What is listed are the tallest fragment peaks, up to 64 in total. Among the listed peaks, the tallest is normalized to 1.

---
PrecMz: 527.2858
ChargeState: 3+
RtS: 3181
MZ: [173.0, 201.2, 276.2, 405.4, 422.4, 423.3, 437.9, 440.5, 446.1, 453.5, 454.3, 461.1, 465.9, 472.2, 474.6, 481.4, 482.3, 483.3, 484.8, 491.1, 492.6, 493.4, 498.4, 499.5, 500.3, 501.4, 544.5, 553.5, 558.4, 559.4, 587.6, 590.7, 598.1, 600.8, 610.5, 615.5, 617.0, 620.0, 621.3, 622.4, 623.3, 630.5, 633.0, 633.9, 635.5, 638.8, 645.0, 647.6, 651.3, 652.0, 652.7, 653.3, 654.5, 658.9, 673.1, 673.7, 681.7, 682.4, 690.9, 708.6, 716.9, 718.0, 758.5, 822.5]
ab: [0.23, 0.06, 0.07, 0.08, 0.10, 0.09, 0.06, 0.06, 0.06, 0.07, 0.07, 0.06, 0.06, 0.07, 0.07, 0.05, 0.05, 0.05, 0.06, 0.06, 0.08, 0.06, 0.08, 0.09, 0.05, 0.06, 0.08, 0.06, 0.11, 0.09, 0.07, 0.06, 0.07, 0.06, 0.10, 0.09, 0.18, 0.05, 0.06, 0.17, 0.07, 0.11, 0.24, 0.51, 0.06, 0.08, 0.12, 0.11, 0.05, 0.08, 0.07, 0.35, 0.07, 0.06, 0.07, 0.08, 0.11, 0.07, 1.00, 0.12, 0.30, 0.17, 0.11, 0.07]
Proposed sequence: SLDARSKSIAQFKE
Reliability: very strong, 99%
Alternative assignments: none in contention
Elemental formula: C68H114N20O23
Backbone bonds with an ion: 8 of 13
Species: Schizosaccharomyces pombe
Order not shown by the fragments: A4-S6, S8-I9, A10-F12
Assigned peaks: 201.2 -> b2+, 422.4 -> y11+++, 498.4 -> y13+++, 622.4 -> y5+, 623.3 -> y5+ isotope, 630.5 -> b6+, 633.0 -> y11++, 653.3 -> b12++, 681.7 -> y12-H2O++, 716.9 -> b13++, 758.5 -> b7+, 822.5 -> y7+

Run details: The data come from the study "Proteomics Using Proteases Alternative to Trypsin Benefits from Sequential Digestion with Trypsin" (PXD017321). The origin of the sample is Schizosaccharomyces pombe OY26. Experimental condition: strain: oy26; material: whole cell lysate; extract: in-gel digest with GluC. Digestion protease: Glu-C. MS instrument: LTQ Orbitrap Elite | fragmentation: CID. MS2 resolution: low (0.5 m/z tolerance).